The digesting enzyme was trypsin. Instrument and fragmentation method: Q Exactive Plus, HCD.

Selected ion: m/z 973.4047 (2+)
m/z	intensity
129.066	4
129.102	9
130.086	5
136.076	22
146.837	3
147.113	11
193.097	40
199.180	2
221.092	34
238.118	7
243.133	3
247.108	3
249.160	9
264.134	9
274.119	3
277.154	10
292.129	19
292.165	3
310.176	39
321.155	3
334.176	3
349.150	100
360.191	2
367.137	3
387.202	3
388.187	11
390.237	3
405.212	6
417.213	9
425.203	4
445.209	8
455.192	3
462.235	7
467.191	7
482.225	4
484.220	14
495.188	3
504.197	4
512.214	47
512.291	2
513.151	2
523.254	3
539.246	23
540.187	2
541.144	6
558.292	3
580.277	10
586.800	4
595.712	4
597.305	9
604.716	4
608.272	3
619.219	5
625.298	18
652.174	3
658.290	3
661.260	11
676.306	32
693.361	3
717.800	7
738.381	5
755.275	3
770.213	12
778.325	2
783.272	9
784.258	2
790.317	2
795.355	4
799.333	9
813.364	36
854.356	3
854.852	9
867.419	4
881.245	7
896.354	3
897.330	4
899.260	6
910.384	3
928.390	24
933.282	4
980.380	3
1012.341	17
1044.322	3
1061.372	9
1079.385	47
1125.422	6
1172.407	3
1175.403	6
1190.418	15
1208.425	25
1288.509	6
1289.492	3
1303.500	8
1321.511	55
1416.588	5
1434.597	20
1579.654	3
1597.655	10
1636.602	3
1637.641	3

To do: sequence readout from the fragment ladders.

The 2+ precursor at m/z 973.4047 corresponds to a neutral mass of 1944.795 Da.

With water plus a proton (19.018) as the starting point, the y ladder from the C-terminus reads:
y1 147.113: +128.095 = K
y2 310.176: +163.063 = Y
y3 425.203: +115.027 = D
y4 482.225: +57.022 = G
y5 539.246: +57.021 = G
y6 676.306: +137.060 = H
y7 813.364: +137.058 = H
y8 928.390: +115.026 = D
y9 1079.385: +150.995 = C(+47.98)
y10 1208.425: +129.040 = E
y11 1321.511: +113.086 = L/I
y12 1434.597: +113.086 = L/I
y13 1597.655: +163.058 = Y
Subtracting the last y ion from MH+: 348.15 = an unresolved gap

Reading from the N-terminal end, the b series starts at a proton (1.007):
b2 221.092: +220.085 = maybe G + Y; order not shown
b3 349.150: +128.058 = Q
b4 512.214: +163.064 = Y
b5 625.298: +113.084 = L/I
b6 738.381: +113.083 = L/I
b7 867.419: +129.038 = E

From these steps alone: [gap 220.085]QYLLEC(triox)DHHGGDYK. L is written for L/I.

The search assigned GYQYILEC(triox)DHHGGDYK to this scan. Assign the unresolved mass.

220.085 Da is GY, whose residues add up to 220.085.
The whole peptide comes to 1944.795 Da, against 1944.795 measured.

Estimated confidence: highly likely, 90%
Identified fragments: 147.113 = y1, 310.176 = y2, 425.203 = y3, 482.225 = y4, 539.246 = y5, 676.306 = y6, 813.364 = y7, 928.390 = y8, 1079.385 = y9, 1208.425 = y10, 604.716 = y10++, 1321.511 = y11, 661.260 = y11++, 1434.597 = y12, 717.800 = y12++, 1597.655 = y13, 799.333 = y13++, 221.092 = b2, 349.150 = b3, 512.214 = b4, 625.298 = b5, 738.381 = b6, 867.419 = b7, 129.102 = y1-H2O, 130.086 = y1-NH3, 292.165 = y2-H2O, 658.290 = y6-H2O, 795.355 = y7-H2O, 910.384 = y8-H2O, 1061.372 = y9-H2O, 1190.418 = y10-H2O, 595.712 = y10-H2O++, 1303.500 = y11-H2O, 1416.588 = y12-H2O, 1579.654 = y13-H2O, 854.356 = y14-H2O++, 854.852 = y14-NH3++, 495.188 = b4-NH3, 608.272 = b5-NH3, 193.097 = a2, 321.155 = a3, 484.220 = a4, 597.305 = a5, 243.133 = LE internal, 249.160 = YI-CO internal, 264.134 = YQ-CO internal, 277.154 = YI internal, 292.129 = YQ internal, 367.137 = HGGD internal, 390.237 = YIL internal, 405.212 = QYI internal, 455.192 = YQY internal, 541.144 = C(triox)DHH internal, 136.076 = imm. Y